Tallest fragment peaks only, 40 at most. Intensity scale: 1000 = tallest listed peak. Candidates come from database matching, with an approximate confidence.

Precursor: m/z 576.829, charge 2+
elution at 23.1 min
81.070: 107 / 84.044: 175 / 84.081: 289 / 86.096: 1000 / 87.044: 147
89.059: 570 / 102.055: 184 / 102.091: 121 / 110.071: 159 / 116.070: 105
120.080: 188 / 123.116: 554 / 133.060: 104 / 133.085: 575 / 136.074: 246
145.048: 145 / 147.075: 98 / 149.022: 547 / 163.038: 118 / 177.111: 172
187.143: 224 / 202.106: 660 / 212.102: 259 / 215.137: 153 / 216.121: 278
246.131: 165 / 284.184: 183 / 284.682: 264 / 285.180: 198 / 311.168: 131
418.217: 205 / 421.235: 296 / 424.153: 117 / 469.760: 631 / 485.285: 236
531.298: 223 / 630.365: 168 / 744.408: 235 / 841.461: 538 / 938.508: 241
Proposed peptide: LTPPNVIWGR
Chance of being right: 99%
Modified residues: none; Monoisotopic mass: 1151.6451 Da; Intensity explained: 37%; Backbone bonds with an ion: 6 of 9; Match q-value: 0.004
Assigned peaks:
81.070: 107 "unassigned" / 84.044: 175 "unassigned" / 84.081: 289 "unassigned" / 86.096: 1000 "immonium L/I" / 87.044: 147 "unassigned"
89.059: 570 "unassigned" / 102.055: 184 "unassigned" / 102.091: 121 "unassigned" / 110.071: 159 "unassigned" / 116.070: 105 "unassigned"
120.080: 188 "unassigned" / 123.116: 554 "unassigned" / 133.060: 104 "unassigned" / 133.085: 575 "unassigned" / 136.074: 246 "unassigned"
145.048: 145 "unassigned" / 147.075: 98 "unassigned" / 149.022: 547 "unassigned" / 163.038: 118 "unassigned" / 177.111: 172 "unassigned"
187.143: 224 "a2+" / 202.106: 660 "unassigned" / 212.102: 259 "unassigned" / 215.137: 153 "b2+" / 216.121: 278 "unassigned"
246.131: 165 "unassigned" / 284.184: 183 "unassigned" / 284.682: 264 "unassigned" / 285.180: 198 "unassigned" / 311.168: 131 "internal PNV"
418.217: 205 "y3+" / 421.235: 296 "y7++" / 424.153: 117 "unassigned" / 469.760: 631 "y8++" / 485.285: 236 "unassigned"
531.298: 223 "y4+" / 630.365: 168 "y5+" / 744.408: 235 "y6+" / 841.461: 538 "y7+" / 938.508: 241 "y8+"

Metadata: Protease for the digest: trypsin. Peptides were fragmented with HCD.